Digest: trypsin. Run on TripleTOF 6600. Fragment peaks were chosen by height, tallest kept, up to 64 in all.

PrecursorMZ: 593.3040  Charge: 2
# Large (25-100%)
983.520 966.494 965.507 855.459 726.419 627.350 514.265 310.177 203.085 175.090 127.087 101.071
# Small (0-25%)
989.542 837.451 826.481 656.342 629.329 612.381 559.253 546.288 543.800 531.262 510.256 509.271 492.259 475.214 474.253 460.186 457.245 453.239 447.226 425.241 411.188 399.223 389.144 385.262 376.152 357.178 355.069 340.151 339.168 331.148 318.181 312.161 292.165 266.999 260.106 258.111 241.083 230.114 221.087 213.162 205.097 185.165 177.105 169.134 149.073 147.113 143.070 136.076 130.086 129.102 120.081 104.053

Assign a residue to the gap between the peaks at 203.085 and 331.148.
Measured gap 128.063 versus residue mass 128.059: a match to glutamine (Q).

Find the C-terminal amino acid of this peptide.
That is lysine (K).

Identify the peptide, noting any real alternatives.
- AMQEVIGFYK, probability 99%

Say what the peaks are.
  147.113 y1 +K
  310.177 y2 +Y
  457.245 y3 +F
  514.265 y4 +G
  627.350 y5 +I
  726.419 y6 +V
  855.459 y7 +E
  983.520 y8 +Q
  492.259 y8++
  203.085 b2 +AM
  331.148 b3 +Q
  460.186 b4 +E
  559.253 b5 +V
  129.102 y1-H2O
  130.086 y1-NH3
  292.165 y2-H2O
  837.451 y7-H2O
  965.507 y8-H2O
  966.494 y8-NH3
  175.090 a2
  531.262 a5
  185.165 VI-CO internal
  205.097 GF internal
  213.162 VI internal
  230.114 QE-CO internal
  258.111 QE internal
  260.106 MQ internal
  318.181 IGF internal
  339.168 QEV-H2O internal
  357.178 QEV internal
  399.223 EVIG internal
  101.071 imm Q
  104.053 imm M
  120.081 imm F
  136.076 imm Y

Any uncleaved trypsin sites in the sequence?
None.